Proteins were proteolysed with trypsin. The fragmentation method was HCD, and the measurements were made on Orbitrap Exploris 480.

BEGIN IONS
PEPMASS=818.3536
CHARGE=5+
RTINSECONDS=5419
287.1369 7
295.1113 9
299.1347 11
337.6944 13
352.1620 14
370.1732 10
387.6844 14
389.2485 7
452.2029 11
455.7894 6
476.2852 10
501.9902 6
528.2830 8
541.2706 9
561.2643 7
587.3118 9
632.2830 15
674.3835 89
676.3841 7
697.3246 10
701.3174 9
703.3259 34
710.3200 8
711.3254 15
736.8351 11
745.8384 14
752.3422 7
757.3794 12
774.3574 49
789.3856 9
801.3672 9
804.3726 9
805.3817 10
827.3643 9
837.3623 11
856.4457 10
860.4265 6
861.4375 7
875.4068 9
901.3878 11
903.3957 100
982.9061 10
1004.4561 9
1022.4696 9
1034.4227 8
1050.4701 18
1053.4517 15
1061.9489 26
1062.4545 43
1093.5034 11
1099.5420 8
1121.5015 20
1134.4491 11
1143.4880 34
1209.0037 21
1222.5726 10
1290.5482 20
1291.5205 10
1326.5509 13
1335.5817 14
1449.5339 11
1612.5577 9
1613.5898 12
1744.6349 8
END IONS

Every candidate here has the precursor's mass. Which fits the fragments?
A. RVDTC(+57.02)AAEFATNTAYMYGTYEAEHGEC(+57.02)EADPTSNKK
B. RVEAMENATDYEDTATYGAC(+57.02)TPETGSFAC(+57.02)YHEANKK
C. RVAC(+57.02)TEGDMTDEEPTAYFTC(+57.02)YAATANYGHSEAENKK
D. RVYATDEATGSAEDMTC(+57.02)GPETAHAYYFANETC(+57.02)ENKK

RVDTC(+57.02)AAEFATNTAYMYGTYEAEHGEC(+57.02)EADPTSNKK, choice A.

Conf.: 0.99
Marked peaks: 287.1369 -> int. ATN | 295.1113 -> int. YM | 337.6944 -> y6++ | 352.1620 -> b6++ | 387.6844 -> b7++ | 389.2485 -> y3 | 452.2029 -> b8++ | 476.2852 -> y4 | 561.2643 -> b10++ | 632.2830 -> b5 | 674.3835 -> y6 | 703.3259 -> b6 | 710.3200 -> b13-H2O++ | 736.8351 -> y13++ | 745.8384 -> b14-H2O++ | 774.3574 -> b7 | 827.3643 -> b15-H2O++ | 875.4068 -> a8 | 901.3878 -> y16++ | 903.3957 -> b8 | 982.9061 -> y17++ | 1022.4696 -> a9 | 1050.4701 -> b9 | 1053.4517 -> b19-H2O++ | 1061.9489 -> y19++ | 1062.4545 -> b19++ | 1093.5034 -> a10 | 1121.5015 -> b10 | 1143.4880 -> y20++ | 1209.0037 -> y21++ | 1222.5726 -> b11 | 1290.5482 -> y22++ | 1335.5817 -> y12